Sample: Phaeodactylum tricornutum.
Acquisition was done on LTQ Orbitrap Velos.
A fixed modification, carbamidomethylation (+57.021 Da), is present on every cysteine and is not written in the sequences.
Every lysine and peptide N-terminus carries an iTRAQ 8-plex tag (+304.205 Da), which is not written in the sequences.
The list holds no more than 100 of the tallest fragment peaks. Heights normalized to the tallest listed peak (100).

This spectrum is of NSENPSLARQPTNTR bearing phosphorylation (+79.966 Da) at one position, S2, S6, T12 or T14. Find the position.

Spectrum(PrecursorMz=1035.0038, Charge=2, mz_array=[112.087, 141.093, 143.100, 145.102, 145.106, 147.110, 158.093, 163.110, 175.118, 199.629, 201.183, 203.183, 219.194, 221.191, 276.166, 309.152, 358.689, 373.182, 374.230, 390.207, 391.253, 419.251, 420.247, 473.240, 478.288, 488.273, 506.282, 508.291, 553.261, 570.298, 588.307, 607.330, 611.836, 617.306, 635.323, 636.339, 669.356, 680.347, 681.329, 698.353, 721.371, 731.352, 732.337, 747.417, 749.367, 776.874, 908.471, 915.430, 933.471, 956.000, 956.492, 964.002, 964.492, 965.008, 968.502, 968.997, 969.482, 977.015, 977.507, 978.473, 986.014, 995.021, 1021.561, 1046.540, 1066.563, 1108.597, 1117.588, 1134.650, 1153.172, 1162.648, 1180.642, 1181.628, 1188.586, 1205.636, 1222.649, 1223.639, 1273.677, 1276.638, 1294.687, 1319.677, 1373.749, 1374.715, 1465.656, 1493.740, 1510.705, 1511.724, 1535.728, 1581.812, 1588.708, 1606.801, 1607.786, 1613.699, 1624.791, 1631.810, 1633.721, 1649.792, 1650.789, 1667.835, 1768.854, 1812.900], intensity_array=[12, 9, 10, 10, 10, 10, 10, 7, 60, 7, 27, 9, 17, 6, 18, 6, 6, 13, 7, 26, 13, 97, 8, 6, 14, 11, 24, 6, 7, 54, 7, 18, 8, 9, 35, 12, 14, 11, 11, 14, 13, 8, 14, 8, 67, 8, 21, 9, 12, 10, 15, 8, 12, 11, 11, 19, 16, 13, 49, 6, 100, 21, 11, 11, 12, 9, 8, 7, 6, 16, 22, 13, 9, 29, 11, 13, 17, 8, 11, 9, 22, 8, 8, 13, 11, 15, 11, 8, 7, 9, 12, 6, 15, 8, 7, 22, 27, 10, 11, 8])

A fit to y2 at 276.166 and y3 at 390.207 is obtained with T12 and not with T14. Supporting ion data: b6 at 933.471, b7 at 1046.540 and b9 at 1273.677. Fit: T12, not S6. What is seen for b2 at 506.282, b3 at 635.323 and b4 at 749.367 fits T12 and does not fit S2. The modified residue is T12: NSENPSLARQPT(ph)NTR.

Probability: 0.99
Peak annotations:
112.09,immonium R-NH3
158.09,y1-NH3
175.12,y1
276.17,y2
373.18,y3-NH3
390.21,y3
391.25,a1
419.25,b1
420.25,b1 M+1
473.24,y4-H3PO4
478.29,a2
488.27,b2-H2O
506.28,b2
570.30,y5-H3PO4
607.33,a3
611.84,y11-H3PO4 2+
617.31,b3-H2O
635.32,b3
698.35,y6-H3PO4
721.37,a4
731.35,b4-H2O
732.34,b4-NH3
749.37,b4
776.87,y14-H3PO4 2+
915.43,b6-H2O
933.47,b6
986.01,parent-H3PO4 2+
1046.54,b7
1117.59,b8
1222.65,y11-H3PO4
1223.64,y11-H3PO4 M+1
1273.68,b9
1581.81,b12-H3PO4
1633.72,y14-NH3
1650.79,y14